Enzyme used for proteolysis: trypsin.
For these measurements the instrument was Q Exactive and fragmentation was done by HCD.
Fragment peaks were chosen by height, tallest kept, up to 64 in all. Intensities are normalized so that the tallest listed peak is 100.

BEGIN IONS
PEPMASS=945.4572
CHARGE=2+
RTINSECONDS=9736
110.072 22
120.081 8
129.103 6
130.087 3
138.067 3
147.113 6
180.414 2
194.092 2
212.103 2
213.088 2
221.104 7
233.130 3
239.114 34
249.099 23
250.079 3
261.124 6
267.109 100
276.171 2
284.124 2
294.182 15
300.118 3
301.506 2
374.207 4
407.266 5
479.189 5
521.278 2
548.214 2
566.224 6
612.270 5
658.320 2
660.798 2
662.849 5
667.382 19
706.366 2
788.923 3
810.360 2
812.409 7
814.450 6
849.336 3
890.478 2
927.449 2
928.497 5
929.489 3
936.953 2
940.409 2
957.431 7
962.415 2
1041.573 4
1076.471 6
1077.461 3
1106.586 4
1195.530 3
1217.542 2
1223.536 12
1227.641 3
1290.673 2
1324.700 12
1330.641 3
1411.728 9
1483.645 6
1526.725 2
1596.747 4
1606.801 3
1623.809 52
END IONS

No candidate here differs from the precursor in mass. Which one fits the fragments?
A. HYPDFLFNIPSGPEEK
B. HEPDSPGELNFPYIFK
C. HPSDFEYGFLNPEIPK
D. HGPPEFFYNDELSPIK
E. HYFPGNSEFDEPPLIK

Candidate B: HEPDSPGELNFPYIFK. Matched b and y fragment ions: 1 for A, 25 for B, 1 for C, 1 for D and 1 for E.

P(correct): 99%
Peak labels:
mz,ion
267.109,b2
1623.809,y14
239.114,a2
249.099,b2-H2O
110.072,imm(H)
667.382,y5
294.182,y2
1324.700,y11
1223.536,b11
1411.728,y12
120.081,imm(F)
812.409,y14^2+
129.103,y1-H2O
566.224,b5
1076.471,b10
147.113,y1
814.450,y6
1483.645,b13
261.124,internal-PY
928.497,y7
662.849,y11^2+
479.189,b4
612.270,b11^2+
407.266,y3
1041.573,y8
374.207,internal-PYI
1596.747,b14
233.130,internal-PY-CO
300.118,internal-PDS
130.087,y1-NH3
1227.641,y10
849.336,b8
936.953,precursor-NH3^2+
213.088,internal-PD
962.415,b9
521.278,internal-FPYI
284.124,internal-PGE
548.214,b5-H2O
706.366,y12^2+
658.320,internal-PGELNF
276.171,y2-H2O
660.798,b12^2+